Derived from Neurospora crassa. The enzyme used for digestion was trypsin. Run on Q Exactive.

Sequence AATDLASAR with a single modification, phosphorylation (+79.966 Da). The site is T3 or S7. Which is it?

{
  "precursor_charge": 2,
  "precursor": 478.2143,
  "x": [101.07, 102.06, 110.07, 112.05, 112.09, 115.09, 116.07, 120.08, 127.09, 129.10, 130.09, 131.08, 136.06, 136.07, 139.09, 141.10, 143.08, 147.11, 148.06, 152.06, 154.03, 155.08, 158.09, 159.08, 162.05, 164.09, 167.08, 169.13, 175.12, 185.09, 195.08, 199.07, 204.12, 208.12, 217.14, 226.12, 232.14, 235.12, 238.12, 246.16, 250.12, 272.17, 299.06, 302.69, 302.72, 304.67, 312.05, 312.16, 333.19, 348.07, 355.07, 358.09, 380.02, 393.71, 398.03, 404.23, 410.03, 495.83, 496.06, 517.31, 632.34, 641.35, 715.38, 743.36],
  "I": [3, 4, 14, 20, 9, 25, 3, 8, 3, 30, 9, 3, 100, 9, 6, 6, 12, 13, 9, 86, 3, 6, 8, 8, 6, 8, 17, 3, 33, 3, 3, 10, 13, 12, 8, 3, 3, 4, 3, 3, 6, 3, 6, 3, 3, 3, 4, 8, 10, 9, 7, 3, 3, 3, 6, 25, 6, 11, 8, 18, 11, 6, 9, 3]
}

site: T3 | peptide: AAT(+79.97)DLASAR. On the basis of y4 at 404.23, y5 at 517.31 and y6 at 632.34, the site that fits is T3, not S7.

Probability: 99%
Assignments: immonium R-NH3 112.09 | a2 115.09 | b2 143.08 | y1-NH3 158.09 | y1 175.12 | b3-H3PO4 226.12 | y2 246.16 | y3 333.19 | y8-H3PO4²⁺ 393.71 | y4 404.23 | y5 517.31 | y6 632.34 | y7-H3PO4 715.38